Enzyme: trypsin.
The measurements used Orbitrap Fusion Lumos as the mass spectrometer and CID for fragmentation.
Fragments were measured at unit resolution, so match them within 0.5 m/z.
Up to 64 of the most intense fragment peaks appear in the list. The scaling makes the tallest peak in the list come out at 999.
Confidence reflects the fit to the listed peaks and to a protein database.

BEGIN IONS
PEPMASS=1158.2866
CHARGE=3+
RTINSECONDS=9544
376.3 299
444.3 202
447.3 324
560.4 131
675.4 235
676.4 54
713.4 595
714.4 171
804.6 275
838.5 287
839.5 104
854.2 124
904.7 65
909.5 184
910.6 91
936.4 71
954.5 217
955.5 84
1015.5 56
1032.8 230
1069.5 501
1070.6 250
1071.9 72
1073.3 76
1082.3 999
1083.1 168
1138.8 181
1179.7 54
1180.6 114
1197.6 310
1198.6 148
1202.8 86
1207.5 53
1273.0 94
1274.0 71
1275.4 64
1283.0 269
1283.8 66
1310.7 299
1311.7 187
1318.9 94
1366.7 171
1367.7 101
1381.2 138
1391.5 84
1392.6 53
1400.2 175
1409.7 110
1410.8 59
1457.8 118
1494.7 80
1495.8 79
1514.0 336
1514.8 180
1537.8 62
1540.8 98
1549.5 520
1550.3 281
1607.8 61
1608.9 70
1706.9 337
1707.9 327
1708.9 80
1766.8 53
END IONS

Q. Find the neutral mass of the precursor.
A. It is 3471.838 Da, since (m/z − 1.00728) × 3 gives that value.

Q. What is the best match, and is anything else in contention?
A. (+229.16)-TLPGDPGSPTDVQLVTQQVIQC(+57.02)AYDIAK(+229.16)
ID confidence: very high, 99%

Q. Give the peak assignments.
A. 376.3: y1 | 447.3: y2 | 560.4: y3 | 675.4: y4 | 838.5: y5 | 909.5: y6 | 1069.5: y7 | 1197.6: y8 | 1310.7: y9 | 1409.7: y10 | 1537.8: y11 | 1766.8: y13 | 1381.2: y23²⁺ | 444.3: b2 | 713.4: b5 | 954.5: b8 | 1366.7: b12 | 1494.7: b13 | 1607.8: b14 | 804.6: b14²⁺ | 1706.9: b15 | 854.2: b15²⁺ | 904.7: b16²⁺ | 1032.8: b18²⁺ | 1082.3: b19²⁺ | 1138.8: b20²⁺ | 1283.0: b22²⁺ | 1400.2: b24²⁺ | 1514.0: b26²⁺ | 1549.5: b27²⁺ | 1179.7: y8-H2O | 1180.6: y8-NH3 | 936.4: b8-H2O | 1073.3: b19-H2O²⁺ | 1202.8: b21²⁺ or y19-H2O²⁺ | 676.4: y4 M+1 | 714.4: b5 M+1 | 910.6: y6 M+1 | 955.5: b8 M+1 | 1070.6: y7 M+1 | 1198.6: y8 M+1 | 1311.7: y9 M+1 | 1367.7: b12 M+1 | 1410.8: y10 M+1 | 1495.8: b13 M+1 | 1608.9: b14 M+1 | 1707.9: b15 M+1

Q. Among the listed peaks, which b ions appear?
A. b2, b5, b8, b12, b13, b14, b15, b16, b18, b19, b20, b22, b24, b26 and b27.